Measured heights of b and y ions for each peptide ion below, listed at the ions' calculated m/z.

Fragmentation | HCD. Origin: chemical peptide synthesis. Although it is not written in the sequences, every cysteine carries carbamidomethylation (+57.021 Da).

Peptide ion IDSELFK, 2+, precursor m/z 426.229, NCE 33
147.113;100% [y1],
229.118;21% [b2],
294.181;74% [y2],
407.265;20% [y3],
445.193;23% [b4],
536.308;4% [y4],
623.340;23% [y5],
738.367;60% [y6]

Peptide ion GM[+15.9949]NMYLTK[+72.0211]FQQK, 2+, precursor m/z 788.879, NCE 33
147.113;41% [y1],
205.064;57% [b2],
275.171;19% [y2],
319.107;100% [b3],
403.230;20% [y3],
426.235;7% [y6++],
450.148;17% [b4],
550.298;41% [y4],
613.211;5% [b5],
750.414;38% [y5],
851.462;90% [y6],
964.546;78% [y7],
1127.609;68% [y8],
1258.650;13% [y9],
1372.693;12% [y10]

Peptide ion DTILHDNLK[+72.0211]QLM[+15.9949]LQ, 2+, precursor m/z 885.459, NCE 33
147.076;73% [y1],
217.082;17% [b2],
260.160;100% [y2],
330.166;15% [b3],
407.196;31% [y3],
520.280;9% [y4],
561.793;29% [b9++],
580.309;24% [b5],
625.822;20% [b10++],
682.364;18% [b11++],
695.336;29% [b6],
809.379;40% [b7],
922.463;81% [b8],
961.539;8% [y7],
1122.579;87% [b9],
1250.638;96% [b10],
1363.722;34% [b11],
1440.752;10% [y11],
1510.757;26% [b12]

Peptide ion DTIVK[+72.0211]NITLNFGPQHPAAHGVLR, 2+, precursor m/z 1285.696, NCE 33
175.119;26% [y1],
217.082;10% [b2],
330.166;37% [b3],
429.234;18% [b4],
444.293;29% [y4],
581.352;18% [y5],
629.350;15% [b5],
652.389;15% [y6],
750.895;13% [y14++],
820.479;100% [y8],
856.477;17% [b7],
957.525;26% [b8],
957.538;26% [y9],
1182.649;27% [y11],
1239.671;61% [y12],
1386.739;26% [y13],
1500.782;35% [y14],
1613.853;12% [b14],
1613.866;12% [y15],
1714.914;48% [y16]

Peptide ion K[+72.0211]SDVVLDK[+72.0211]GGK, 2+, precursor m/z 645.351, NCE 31
147.113;100% [y1],
204.134;21% [y2],
261.156;22% [y3],
288.155;26% [b2],
403.182;72% [b3],
461.272;19% [y4],
543.787;2% [b9++],
576.299;18% [y5],
689.383;30% [y6],
714.403;3% [b6],
788.451;19% [y7],
829.430;6% [b7],
887.520;22% [y8],
1002.547;14% [y9],
1086.568;16% [b9],
1089.579;14% [y10]

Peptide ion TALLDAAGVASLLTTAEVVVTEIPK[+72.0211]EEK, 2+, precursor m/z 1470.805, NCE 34
147.113;2% [y1],
173.092;7% [b2],
276.155;3% [y2],
286.176;6% [b3],
399.260;3% [b4],
405.198;4% [y3],
514.287;5% [b5],
585.324;3% [b6],
605.314;6% [y4],
656.361;5% [b7],
702.367;100% [y5],
713.383;5% [b8],
812.451;7% [b9],
815.451;14% [y6],
883.488;3% [b10],
944.494;3% [y7],
1045.541;13% [y8],
1144.610;7% [y9],
1243.678;4% [y10],
1542.826;3% [y13],
1744.922;2% [y15]

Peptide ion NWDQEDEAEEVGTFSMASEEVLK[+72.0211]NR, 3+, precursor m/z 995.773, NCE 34
175.119;42% [y1],
289.162;60% [y2],
301.130;30% [b2],
416.156;13% [b3],
489.278;79% [y3],
544.215;12% [b4],
602.362;70% [y4],
673.258;8% [b5],
701.430;43% [y5],
788.285;8% [b6],
830.473;52% [y6],
917.327;17% [b7],
959.516;38% [y7],
988.364;12% [b8],
1046.548;100% [y8],
1117.407;17% [b9],
1117.585;94% [y9],
1246.449;28% [b10],
1248.625;33% [y10],
1335.657;63% [y11],
1345.518;8% [b11],
1402.539;9% [b12],
1482.726;19% [y12],
1583.773;10% [y13],
1640.795;21% [y14]

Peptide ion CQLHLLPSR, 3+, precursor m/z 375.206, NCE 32
175.119;100% [y1],
180.106;4% [y3++],
236.648;1% [y4++],
262.151;3% [y2],
270.123;3% [b4++],
289.096;1% [b2],
326.665;4% [b5++],
359.204;25% [y3],
361.719;4% [y6++],
383.207;1% [b6++],
402.181;2% [b3],
418.261;2% [y7++],
472.288;7% [y4],
539.240;8% [b4],
585.372;6% [y5],
652.324;2% [b5],
722.431;1% [y6]

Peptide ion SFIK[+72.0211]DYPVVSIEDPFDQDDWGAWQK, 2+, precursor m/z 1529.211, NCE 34
235.108;74% [b2],
275.171;21% [y2],
348.192;44% [b3],
461.251;46% [y3],
532.288;24% [y4],
548.308;40% [b4],
589.309;74% [y5],
663.335;53% [b5],
775.389;83% [y6],
826.398;27% [b6],
890.416;45% [y7],
923.451;6% [b7],
1005.442;23% [y8],
1022.519;8% [b8],
1121.588;6% [b9],
1133.501;35% [y9],
1248.528;17% [y10],
1492.649;100% [y12],
1607.676;15% [y13],
1736.719;7% [y14],
1849.803;5% [y15],
1936.835;14% [y16]

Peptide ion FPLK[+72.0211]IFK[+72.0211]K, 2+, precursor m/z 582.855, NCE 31
147.113;29% [y1],
245.128;17% [b2],
347.229;18% [y2],
358.213;8% [b3],
460.794;2% [y6++],
494.297;23% [y3],
509.321;100% [y7++],
558.329;14% [b4],
607.381;27% [y4],
671.413;11% [b5],
807.497;35% [y5],
818.481;3% [b6],
920.582;34% [y6],
1017.634;9% [y7]